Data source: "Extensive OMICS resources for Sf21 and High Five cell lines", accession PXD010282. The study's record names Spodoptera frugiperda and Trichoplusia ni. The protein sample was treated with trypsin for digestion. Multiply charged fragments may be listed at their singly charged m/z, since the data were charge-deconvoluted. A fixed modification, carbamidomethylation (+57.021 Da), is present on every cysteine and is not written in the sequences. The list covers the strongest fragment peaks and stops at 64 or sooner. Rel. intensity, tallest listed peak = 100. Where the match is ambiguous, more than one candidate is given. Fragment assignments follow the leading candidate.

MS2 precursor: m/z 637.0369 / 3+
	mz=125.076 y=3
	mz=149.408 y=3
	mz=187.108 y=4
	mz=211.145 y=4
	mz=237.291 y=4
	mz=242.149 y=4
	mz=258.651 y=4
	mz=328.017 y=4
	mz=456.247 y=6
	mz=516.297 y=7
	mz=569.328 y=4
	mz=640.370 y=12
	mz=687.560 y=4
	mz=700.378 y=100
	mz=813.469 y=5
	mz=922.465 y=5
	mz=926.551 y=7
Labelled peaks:
  516.297 y4
  258.651 y4(2+)
  700.378 y6
  813.469 y7
  926.551 y8
  456.247 b4
  569.328 b5
  640.370 b6
  187.108 a2
  211.145 internal LP
Assignment: DVIQIAPFVLLPSPFPR
Posterior probability: 90%
Precursor error: +0.8 ppm
Matched intensity: 85%
Cleavages seen: 7 of 16
Protein: Glutathione synthetase (LOC113494305, A0A7E5VJC9)
Residues: 46-62
Protein's organism: Trichoplusia ni
Stretches of unproven order: D1-Q4, P7-V9, P12-S13, P14-R17